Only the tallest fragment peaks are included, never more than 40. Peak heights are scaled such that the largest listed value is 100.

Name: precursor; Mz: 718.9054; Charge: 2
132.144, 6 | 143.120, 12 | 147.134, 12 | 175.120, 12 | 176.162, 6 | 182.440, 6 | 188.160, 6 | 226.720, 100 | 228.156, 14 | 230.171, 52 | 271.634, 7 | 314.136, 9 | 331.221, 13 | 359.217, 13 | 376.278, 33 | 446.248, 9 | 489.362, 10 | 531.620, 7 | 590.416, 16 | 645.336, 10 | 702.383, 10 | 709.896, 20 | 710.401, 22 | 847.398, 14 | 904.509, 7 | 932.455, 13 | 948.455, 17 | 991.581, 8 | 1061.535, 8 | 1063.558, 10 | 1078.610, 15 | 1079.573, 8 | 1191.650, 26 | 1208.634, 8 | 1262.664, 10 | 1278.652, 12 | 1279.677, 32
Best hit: [+229.1629]-ESSGQETIK[+229.1629] (probable)
Mods: a TMT 6/10/11-plex tag on the N-terminus and a TMT 6/10/11-plex tag on K9
Formula: C55[13C]8H107N13[15N]2O22
Monoisotopic mass: 1435.7924 Da
Precursor error: +2.7 ppm
Share of listed intensity explained: 43%
Ion assignments: tag ion at 230.171; y1 at 376.278; precursor-NH3^2 at 710.401; precursor-H2O^2 at 709.896; b7 at 948.455; y3 at 590.416; y8 at 1078.610; b6 at 847.398; b1 at 359.217; a1 at 331.221; y2 at 489.362; b2 at 446.248; b8 at 1061.535; y7 at 991.581; y6 at 904.509

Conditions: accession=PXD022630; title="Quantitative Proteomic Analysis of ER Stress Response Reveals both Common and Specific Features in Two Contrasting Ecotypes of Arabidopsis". The sample is from Arabidopsis thaliana. Sample details: material: whole seedlings. Protein digestion was performed with trypsin. The spectra come from Q Exactive, and fragmentation was by HCD.